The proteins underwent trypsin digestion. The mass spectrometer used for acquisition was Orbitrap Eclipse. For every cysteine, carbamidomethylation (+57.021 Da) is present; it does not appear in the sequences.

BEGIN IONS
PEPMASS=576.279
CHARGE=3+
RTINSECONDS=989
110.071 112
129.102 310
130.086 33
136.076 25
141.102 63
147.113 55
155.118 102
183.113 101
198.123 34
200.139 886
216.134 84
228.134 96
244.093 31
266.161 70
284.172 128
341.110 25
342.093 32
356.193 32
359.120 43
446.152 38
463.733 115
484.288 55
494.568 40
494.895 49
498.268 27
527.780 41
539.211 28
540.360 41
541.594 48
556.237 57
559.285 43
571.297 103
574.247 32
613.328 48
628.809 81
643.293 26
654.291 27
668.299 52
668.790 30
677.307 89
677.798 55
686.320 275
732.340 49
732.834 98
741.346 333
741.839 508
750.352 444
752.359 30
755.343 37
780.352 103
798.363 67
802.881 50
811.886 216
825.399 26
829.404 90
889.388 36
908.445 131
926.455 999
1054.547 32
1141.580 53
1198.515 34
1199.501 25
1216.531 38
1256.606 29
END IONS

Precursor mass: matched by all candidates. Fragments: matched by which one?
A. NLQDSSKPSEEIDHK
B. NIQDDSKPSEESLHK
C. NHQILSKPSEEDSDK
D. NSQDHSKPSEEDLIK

Answer: B
Matched ions (b and y): 8 for A, 17 for B, 1 for C and 1 for D.

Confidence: 99%
Marked peaks: y1 +K at 147.113, y2 +H at 284.172, y4 +SL at 484.288, y5 +E at 613.328, y7 +SE at 829.404, y8 +P at 926.455, y8++ at 463.733, y9 +K at 1054.547, y9++ at 527.780, y10 +S at 1141.580, y10++ at 571.297, y11 +D at 1256.606, y11++ at 628.809, y12++ +D at 686.320, y13++ +Q at 750.352, b2 +NI at 228.134, b3 +Q at 356.193, y1-H2O at 129.102, y1-NH3 at 130.086, y2-H2O at 266.161, y8-H2O at 908.445, y13-H2O++ at 741.346, y13-NH3++ at 741.839, a2 at 200.139, SK-H2O internal at 198.123, SK internal at 216.134, QD internal at 244.093, QDD internal at 359.120, QDDS internal at 446.152, PSEESL internal at 643.293, imm(H) at 110.071